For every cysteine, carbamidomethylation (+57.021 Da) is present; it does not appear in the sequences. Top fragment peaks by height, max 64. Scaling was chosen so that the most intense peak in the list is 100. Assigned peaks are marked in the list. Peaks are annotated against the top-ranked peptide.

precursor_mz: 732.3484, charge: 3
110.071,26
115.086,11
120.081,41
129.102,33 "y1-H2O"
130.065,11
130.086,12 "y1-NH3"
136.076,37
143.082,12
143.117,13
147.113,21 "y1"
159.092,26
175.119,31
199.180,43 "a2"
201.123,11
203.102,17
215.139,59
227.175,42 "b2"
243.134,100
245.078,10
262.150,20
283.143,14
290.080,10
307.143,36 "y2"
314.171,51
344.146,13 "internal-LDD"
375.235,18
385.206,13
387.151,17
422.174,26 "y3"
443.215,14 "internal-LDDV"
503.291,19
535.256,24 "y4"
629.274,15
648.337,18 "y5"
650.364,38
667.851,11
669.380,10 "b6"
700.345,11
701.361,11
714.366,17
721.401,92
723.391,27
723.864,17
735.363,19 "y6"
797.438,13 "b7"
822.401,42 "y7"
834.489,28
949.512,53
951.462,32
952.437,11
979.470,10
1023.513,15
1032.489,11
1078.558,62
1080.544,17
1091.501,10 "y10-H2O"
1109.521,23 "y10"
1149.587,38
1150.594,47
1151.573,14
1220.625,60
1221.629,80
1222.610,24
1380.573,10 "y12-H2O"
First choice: ILLDDVQCEGTESSLLDCK
Match confidence: 0.99
Other contenders: n/a
Formula: C90H151N23O36S2
Monoisotopic mass: 2194.0134 Da
Matched intensity: 24%
Bonds covered: 11 of 18
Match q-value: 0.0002
Neutral mass: 2194.023 Da
Residues the ladder does not order: L3-V6, C8-E9, G10-E12
Probably co-isolated: LEAAEDIAFQLSR, 2+, precursor 731.88. Ions: y1 175.12, b2 243.13, y2 262.15, b3 314.17, y3 375.24, b4 385.21, y4 503.29, b6 629.27, y5 650.36, y6 721.40, y8 949.51, y9 1078.56, y10 1149.59, y11 1220.63

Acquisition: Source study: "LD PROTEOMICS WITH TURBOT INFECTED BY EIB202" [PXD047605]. Biological source: Scophthalmus maximus. Recorded for this sample: material: liver lipid droplets; time: 48 hours post-injection; treatment: PBS injection (control). Protein digestion was performed with trypsin. The spectra come from Q Exactive HF, and fragmentation was by HCD.